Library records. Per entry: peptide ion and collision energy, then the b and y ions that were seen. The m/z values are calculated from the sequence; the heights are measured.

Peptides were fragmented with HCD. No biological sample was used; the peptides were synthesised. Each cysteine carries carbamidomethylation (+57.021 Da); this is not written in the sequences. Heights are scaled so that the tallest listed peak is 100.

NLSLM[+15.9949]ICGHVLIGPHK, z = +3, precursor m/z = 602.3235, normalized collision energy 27
147.113	3	y1
228.134	24	b2
284.172	1	y2
315.166	3	b3
381.224	1	y3
438.246	8	y4
450.774	1	y8²⁺
479.285	2	y9²⁺
551.330	3	y5
559.300	6	y10²⁺
615.842	8	y11²⁺
664.414	4	y6
688.370	1	b6
689.360	18	y12²⁺
745.902	20	y13²⁺
763.482	2	y7
789.418	100	y14²⁺
845.960	1	y15²⁺
900.541	1	y8
957.563	3	y9
1117.594	4	y10
1230.678	2	y11

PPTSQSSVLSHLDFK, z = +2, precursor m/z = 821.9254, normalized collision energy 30
147.113	12	y1
195.113	2	b2
294.181	25	y2
296.160	5	b3
383.193	2	b4
409.208	17	y3
511.251	5	b5
522.292	10	y4
561.283	14	b11²⁺
598.283	2	b6
617.825	8	b12²⁺
659.351	9	y5
674.349	5	y12²⁺
675.338	100	b13²⁺
746.383	12	y6
748.873	13	b14²⁺
773.399	29	y14²⁺
784.384	5	b8
859.467	7	y7
897.468	12	b9
958.536	2	y8
984.500	11	b10
1045.568	7	y9
1121.559	11	b11
1132.600	10	y10
1234.643	12	b12
1260.658	2	y11
1347.690	3	y12
1349.670	11	b13
1448.738	3	y13
1545.791	2	y14

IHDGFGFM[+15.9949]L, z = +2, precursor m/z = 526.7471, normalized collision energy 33
132.102	13	y1
251.150	22	b2
279.137	26	y2
366.177	8	b3
387.682	5	b7²⁺
423.199	3	b4
426.206	2	y3
461.200	2	b8²⁺
570.267	9	b5
627.289	47	b6
774.357	100	b7
921.392	13	b8

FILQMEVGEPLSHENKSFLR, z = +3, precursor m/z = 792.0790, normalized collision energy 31
175.119	10	y1
261.160	97	b2
288.203	3	y2
374.244	18	b3
435.271	3	y3
502.302	10	b4
515.775	7	y8²⁺
522.303	9	y4
559.291	11	y9²⁺
615.833	2	y10²⁺
633.343	4	b5
650.398	4	y5
664.359	100	y11²⁺
728.881	7	y12²⁺
757.392	71	y13²⁺
762.385	3	b6
764.441	10	y6
806.926	57	y14²⁺
871.447	49	y15²⁺
893.484	12	y7
936.967	88	y16²⁺
1000.997	27	y17²⁺
1030.543	15	y8
1057.539	40	y18²⁺
1100.559	2	b19²⁺
1117.575	16	y9
1230.659	3	y10
1327.712	39	y11
1456.754	2	y12
1513.776	12	y13
1612.844	3	y14

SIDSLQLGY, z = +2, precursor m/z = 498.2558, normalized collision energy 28
182.081	100	y1
201.123	21	b2
239.103	35	y2
316.150	8	b3
352.187	11	y3
480.245	9	y4
516.266	9	b5
644.325	12	b6
757.409	6	b7
814.430	17	b8

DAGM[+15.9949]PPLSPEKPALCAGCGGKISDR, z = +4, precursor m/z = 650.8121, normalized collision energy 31
175.119	9	y1
187.071	9	b2
244.093	40	b3
377.178	2	y3
391.128	15	b4
446.719	2	y8²⁺
475.230	1	y9²⁺
487.903	4	y14³⁺
490.262	3	y4
510.748	1	y10²⁺
530.601	2	y15³⁺
570.273	1	b11²⁺
590.763	6	y11²⁺
605.966	3	y17³⁺
634.977	4	y18³⁺
647.306	7	y12²⁺
672.672	1	y19³⁺
675.378	2	y6
682.824	3	y13²⁺
705.022	18	y20³⁺
731.350	17	y14²⁺
737.373	100	y21³⁺
795.398	2	y15²⁺
809.376	2	b24³⁺
859.919	1	y16²⁺
892.431	4	y8
908.446	9	y17²⁺
949.452	7	y9
951.962	5	y18²⁺
1008.504	3	y19²⁺
1020.489	5	y10
1057.030	3	y20²⁺
1180.520	3	y11
1461.694	1	y14

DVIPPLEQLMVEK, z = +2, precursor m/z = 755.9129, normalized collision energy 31
147.113	4	y1
215.103	16	b2
276.155	3	y2
328.187	2	b3
375.224	2	y3
425.239	1	b4
495.270	1	y8²⁺
506.264	1	y4
543.797	13	y9²⁺
592.323	100	y10²⁺
619.348	1	y5
648.865	1	y11²⁺
747.407	1	y6
876.450	4	y7
989.534	3	y8
1086.586	12	y9
1183.639	36	y10
1296.723	1	y11

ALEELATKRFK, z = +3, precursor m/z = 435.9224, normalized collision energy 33
147.113	7	y1
185.128	28	b2
289.692	2	y4²⁺
294.181	6	y2
314.171	4	b3
340.216	10	y5²⁺
375.735	18	y6²⁺
432.277	42	y7²⁺
443.214	2	b4
450.282	22	y3
496.798	28	y8²⁺
561.319	87	y9²⁺
578.377	30	y4
617.861	30	y10²⁺
679.425	75	y5
750.462	100	y6
863.546	41	y7
992.589	13	y8
1121.631	3	y9

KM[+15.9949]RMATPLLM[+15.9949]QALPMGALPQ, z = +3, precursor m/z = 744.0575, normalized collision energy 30
147.076	19	y1
244.129	100	y2
357.213	3	y3
667.343	2	b11²⁺
702.862	3	b12²⁺
735.364	1	b6
759.404	5	b13²⁺
901.961	3	b16²⁺
937.480	9	b17²⁺
945.501	2	b8
994.022	6	b18²⁺
1058.585	2	b9

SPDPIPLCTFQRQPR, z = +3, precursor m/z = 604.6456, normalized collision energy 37
175.119	10	y1
185.092	21	b2
272.172	5	y2
300.119	16	b3
397.172	2	b4
400.230	2	y3
546.772	2	y8²⁺
603.314	5	y9²⁺
651.840	100	y10²⁺
708.382	11	y11²⁺
756.909	83	y12²⁺
814.422	10	y13²⁺

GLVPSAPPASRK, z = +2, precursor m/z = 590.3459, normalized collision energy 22
147.113	1	y1
171.113	5	b2
270.181	9	b3
328.198	1	y6²⁺
363.716	1	y7²⁺
367.234	1	b4
455.759	100	y9²⁺
505.293	9	y10²⁺
525.303	6	b6
655.389	14	y6
726.426	1	y7
813.458	2	y8
910.510	26	y9